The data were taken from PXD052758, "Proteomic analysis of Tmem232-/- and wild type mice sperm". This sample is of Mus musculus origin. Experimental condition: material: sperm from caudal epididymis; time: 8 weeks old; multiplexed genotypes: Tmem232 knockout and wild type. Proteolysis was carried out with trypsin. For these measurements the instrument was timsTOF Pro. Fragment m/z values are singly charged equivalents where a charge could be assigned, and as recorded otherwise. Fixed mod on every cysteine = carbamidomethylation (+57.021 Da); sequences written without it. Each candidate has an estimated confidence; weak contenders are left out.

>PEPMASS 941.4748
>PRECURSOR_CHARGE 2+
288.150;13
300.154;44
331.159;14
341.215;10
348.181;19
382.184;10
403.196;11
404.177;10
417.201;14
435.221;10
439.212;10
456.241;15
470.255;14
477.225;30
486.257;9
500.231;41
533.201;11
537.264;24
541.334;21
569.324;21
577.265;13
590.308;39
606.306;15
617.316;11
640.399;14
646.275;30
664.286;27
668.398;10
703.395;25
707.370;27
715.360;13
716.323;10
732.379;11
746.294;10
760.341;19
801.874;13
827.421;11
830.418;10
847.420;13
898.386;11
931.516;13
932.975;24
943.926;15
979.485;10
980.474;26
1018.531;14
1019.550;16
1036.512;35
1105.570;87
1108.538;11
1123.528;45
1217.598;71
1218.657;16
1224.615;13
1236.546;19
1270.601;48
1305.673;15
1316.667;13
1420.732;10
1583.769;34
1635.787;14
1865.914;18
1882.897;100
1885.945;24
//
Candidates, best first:
  IDAYNSLSSEVILENSK (high, 99%)
Calculated mass: 1880.9367 Da
Cleavages seen: 11 of 16
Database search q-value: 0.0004
Identified fragments: 348.18: y3, 477.23: y4, 590.31: y5, 703.40: y6, 931.52: y8, 1018.53: y9, 1105.57: y10, 1218.66: y11, 1305.67: y12, 827.42: y15 2+, 300.15: b3, 577.27: b5, 664.29: b6, 331.16: y3-NH3, 1635.79: y15-H2O, 646.28: b6-H2O, 760.34: b7-NH3, 932.98: parent-NH3 2+, 470.26: int ILEN